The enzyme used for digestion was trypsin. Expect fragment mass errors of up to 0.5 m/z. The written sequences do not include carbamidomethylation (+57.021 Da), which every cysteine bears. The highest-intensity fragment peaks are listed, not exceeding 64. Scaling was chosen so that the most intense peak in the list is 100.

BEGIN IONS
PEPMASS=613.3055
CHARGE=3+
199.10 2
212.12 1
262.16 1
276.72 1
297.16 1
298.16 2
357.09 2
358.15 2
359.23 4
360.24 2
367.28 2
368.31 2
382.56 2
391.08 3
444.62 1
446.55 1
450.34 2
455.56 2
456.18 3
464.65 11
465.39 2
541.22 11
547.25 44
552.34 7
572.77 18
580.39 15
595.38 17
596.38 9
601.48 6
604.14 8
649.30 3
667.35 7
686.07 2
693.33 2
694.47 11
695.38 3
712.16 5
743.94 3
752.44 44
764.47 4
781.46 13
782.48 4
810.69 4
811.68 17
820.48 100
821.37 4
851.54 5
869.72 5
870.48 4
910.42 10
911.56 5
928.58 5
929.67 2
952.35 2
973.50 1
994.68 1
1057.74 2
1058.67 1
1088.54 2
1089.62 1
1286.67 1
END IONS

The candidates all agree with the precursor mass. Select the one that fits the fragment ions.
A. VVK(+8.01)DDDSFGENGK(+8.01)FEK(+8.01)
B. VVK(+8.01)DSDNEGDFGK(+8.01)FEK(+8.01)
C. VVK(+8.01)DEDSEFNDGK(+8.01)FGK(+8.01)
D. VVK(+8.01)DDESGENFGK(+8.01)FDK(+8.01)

It is C, VVK(+8.01)DEDSEFNDGK(+8.01)FGK(+8.01).

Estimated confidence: 0.99
Peak annotations: 199.10: b2, 359.23: y3, 450.34: b4, 464.65: y8^2, 547.25: y14^3, 552.34: y5, 572.77: y10^2, 580.39: y15^3, 649.30: y6-H2O, 667.35: y6, 694.47: b6, 695.38: b6+i, 752.44: y13^2, 781.46: y7, 782.48: y7+i, 811.68: y14-H2O^2, 820.48: y14^2, 910.42: b8, 911.56: b8+i, 928.58: y8, 929.67: y8+i